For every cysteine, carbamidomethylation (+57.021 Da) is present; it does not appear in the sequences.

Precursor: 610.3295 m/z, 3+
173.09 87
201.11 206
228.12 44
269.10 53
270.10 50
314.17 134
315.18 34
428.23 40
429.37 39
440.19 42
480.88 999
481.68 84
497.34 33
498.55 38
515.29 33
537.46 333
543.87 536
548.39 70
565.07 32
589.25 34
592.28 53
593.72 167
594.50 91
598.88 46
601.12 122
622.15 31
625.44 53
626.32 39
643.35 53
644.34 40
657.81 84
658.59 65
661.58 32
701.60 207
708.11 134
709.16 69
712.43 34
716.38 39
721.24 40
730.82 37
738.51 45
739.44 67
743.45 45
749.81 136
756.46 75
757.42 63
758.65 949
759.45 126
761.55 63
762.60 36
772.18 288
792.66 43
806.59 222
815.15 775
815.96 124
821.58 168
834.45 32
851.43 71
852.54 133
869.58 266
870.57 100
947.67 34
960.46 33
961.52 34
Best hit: SLINSQILPFHAN(+0.98)AFR (90%)
PTMs: deamidation on N13 | Elemental formula: C84H129N23O23 | Measured neutral mass: 1827.967 Da | Residues the ladder does not order: S1-L2, P9-F10, H11-A12, N13-R16
Peak identities:
716.38: y(6)
960.46: y(8)
480.88: y(8)++
537.46: y(9)++
593.72: y(10)++
657.81: y(11)++
701.60: y(12)++
758.65: y(13)++
815.15: y(14)++
543.87: y(14)+++
201.11: b(2)
314.17: b(3)
428.23: b(4)
515.29: b(5)
643.35: b(6)
756.46: b(7)
869.58: b(8)
661.58: b(12)++
497.34: b(5)-H2O
738.51: b(7)-H2O
739.44: b(7)-NH3
852.54: b(8)-NH3
173.09: a(2)
870.57: b(8) isotope

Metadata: The sample was sourced from Cutibacterium granulosum DSM 20700. Proteins were cut into peptides with trypsin. Data were collected with CID fragmentation on Orbitrap Fusion Lumos. Fragment m/z values are accurate only to about 0.5.